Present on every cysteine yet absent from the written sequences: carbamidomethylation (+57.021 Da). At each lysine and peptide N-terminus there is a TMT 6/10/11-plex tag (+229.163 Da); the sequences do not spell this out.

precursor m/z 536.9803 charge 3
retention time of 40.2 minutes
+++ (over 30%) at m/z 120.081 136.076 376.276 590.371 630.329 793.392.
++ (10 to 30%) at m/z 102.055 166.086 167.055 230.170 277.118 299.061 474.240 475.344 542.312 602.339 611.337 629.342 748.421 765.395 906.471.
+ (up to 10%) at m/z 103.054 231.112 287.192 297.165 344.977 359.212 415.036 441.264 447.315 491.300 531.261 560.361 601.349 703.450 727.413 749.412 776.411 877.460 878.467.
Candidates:
1. EN(deam)GVYLIDVK	very strong, 99%
Formula: C68[13C]8H123N13[15N]2O22
Theoretical neutral mass: 1607.9176 Da
Share of listed intensity explained: 52%
Bond coverage: 9 of 9
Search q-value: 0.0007
Protein match: Filamin-A (FLNA, P21333)
Protein positions: 2396-2405
Taxon: Homo sapiens
Peak labels: [(102.055, "E immonium"), (136.076, "Y immonium"), (230.170, "cleaved tag"), (359.212, "b1"), (376.276, "y1"), (474.240, "b2"), (475.344, "y2"), (531.261, "b3"), (590.371, "y3"), (602.339, "a4"), (630.329, "b4"), (703.450, "y4"), (765.395, "a5"), (793.392, "b5"), (906.471, "b6")]

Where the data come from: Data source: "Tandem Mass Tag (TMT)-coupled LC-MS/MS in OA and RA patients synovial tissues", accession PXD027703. The sample analysed here came from Homo sapiens. Conditions of this sample: run type: fraction series; material: synovial tissue; mixed groups: rheumatoid arthritis pools and osteoarthritis pools; extract: high pH reversed-phase peptide fraction. Proteins were digested with trypsin. Spectra from Q Exactive, fragmentation method HCD.